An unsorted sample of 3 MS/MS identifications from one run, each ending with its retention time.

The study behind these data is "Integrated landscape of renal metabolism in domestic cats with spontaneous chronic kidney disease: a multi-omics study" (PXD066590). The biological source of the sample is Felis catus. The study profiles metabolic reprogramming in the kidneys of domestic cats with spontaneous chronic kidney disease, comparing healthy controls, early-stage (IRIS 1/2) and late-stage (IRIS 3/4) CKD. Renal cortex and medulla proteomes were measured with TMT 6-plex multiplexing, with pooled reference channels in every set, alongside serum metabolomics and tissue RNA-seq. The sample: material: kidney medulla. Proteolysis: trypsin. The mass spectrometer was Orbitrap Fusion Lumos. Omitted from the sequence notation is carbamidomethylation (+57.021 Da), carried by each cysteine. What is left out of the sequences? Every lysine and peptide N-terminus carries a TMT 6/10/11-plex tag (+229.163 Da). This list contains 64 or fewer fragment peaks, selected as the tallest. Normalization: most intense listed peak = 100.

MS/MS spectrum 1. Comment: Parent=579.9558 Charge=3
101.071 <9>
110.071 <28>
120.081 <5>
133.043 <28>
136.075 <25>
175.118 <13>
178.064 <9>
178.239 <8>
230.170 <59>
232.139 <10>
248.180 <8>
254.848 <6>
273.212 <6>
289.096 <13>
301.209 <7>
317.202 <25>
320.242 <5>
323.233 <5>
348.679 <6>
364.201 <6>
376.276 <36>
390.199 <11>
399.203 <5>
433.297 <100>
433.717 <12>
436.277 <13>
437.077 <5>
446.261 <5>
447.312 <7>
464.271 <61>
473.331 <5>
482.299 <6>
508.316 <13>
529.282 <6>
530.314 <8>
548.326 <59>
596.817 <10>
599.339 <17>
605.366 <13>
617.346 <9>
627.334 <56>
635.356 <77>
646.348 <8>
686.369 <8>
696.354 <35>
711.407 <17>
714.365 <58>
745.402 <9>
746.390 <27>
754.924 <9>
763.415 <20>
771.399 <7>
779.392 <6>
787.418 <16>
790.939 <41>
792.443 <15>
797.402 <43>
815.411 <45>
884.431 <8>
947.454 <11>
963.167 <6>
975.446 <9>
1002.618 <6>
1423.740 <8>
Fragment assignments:
376.276  y1 +K
433.297  y2 +G
548.326  y3 +D
635.356  y4 +S
763.415  y5 +Q
317.202  b1 +S
464.271  b2 +F
627.334  b3 +Y
714.365  b4 +S
815.411  b5 +T
975.446  b6 +C
530.314  y3-H2O
617.346  y4-H2O
745.402  y5-H2O
746.390  y5-NH3
446.261  b2-H2O
696.354  b4-H2O
797.402  b5-H2O
436.277  a2
599.339  a3
686.369  a4
787.418  a5
947.454  a6
289.096  int CQ
101.071  immonium Q
120.081  immonium F
133.043  immonium C(cam)
136.075  immonium Y
230.170  tag ion
Suggested sequence: SFYSTCQSDGK
ID confidence: high
Eluted at 36.3 min

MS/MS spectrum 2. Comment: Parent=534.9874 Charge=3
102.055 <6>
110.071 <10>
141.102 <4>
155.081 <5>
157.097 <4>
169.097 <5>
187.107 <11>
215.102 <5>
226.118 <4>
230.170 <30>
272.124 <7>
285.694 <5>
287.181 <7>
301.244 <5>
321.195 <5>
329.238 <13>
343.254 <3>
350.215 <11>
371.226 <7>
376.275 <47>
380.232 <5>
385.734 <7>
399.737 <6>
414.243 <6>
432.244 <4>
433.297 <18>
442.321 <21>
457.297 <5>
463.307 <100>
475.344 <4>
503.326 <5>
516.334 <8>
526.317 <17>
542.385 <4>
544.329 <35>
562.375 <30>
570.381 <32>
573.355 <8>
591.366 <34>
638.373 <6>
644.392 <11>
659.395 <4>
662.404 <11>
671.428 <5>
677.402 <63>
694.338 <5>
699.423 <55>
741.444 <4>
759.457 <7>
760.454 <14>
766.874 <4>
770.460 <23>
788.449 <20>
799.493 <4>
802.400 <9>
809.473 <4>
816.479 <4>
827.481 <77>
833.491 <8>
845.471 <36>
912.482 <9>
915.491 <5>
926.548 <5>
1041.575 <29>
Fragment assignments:
376.275  y1 +K
463.307  y2 +S
562.375  y3 +V
677.402  y4 +D
833.491  y6 +GV
329.238  b1 +V
442.321  b2 +L
570.381  b3 +Q
699.423  b4 +E
770.460  b5 +A
827.481  b6 +G
926.548  b7 +V
1041.575  b8 +D
659.395  y4-H2O
809.473  b6-H2O
301.244  a1
542.385  a3
671.428  a4
157.097  int GV
169.097  int VS-H2O
187.107  int VS
215.102  int VD
272.124  int GVD
102.055  immonium E
230.170  tag ion
Suggested sequence: VLQEAGVDVSK
ID confidence: high
Eluted at 80.1 min

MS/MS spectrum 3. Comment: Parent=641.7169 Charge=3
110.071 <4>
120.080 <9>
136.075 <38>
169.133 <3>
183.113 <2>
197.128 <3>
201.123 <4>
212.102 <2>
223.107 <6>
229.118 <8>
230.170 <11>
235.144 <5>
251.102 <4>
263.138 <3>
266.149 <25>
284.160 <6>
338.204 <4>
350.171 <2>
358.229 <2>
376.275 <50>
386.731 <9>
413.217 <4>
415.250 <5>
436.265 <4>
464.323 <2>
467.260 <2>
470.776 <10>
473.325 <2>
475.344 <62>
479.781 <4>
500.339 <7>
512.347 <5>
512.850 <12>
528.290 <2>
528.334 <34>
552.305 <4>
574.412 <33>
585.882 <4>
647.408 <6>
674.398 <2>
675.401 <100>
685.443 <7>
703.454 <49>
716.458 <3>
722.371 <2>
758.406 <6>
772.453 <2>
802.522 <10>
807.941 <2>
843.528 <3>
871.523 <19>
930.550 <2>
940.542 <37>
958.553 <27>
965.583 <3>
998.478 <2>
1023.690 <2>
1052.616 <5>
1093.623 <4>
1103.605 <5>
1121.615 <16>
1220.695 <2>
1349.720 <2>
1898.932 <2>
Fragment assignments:
376.275  y1 +K
475.344  y2 +V
574.412  y3 +V
703.454  y4 +E
802.522  y5 +V
965.583  y6 +Y
1052.616  y7 +S
358.229  b1 +Q
415.250  b2 +G
528.334  b3 +I
675.401  b4 +F
772.453  b5 +P
871.523  b6 +V
958.553  b7 +S
1121.615  b8 +Y
1220.695  b9 +V
1349.720  b10 +E
685.443  y4-H2O
940.542  b7-H2O
1103.605  b8-H2O
500.339  a3
647.408  a4
843.528  a6
1093.623  a8
169.133  int PV-CO
197.128  int PV
201.123  int VE-CO
223.107  int SY-CO
229.118  int VE
235.144  int YV-CO
251.102  int SY
263.138  int YV
266.149  int PVS-H2O
284.160  int PVS
350.171  int VSY
120.080  immonium F
136.075  immonium Y
230.170  tag ion
Suggested sequence: QGIFPVSYVEVVK
ID confidence: high
Eluted at 142.1 min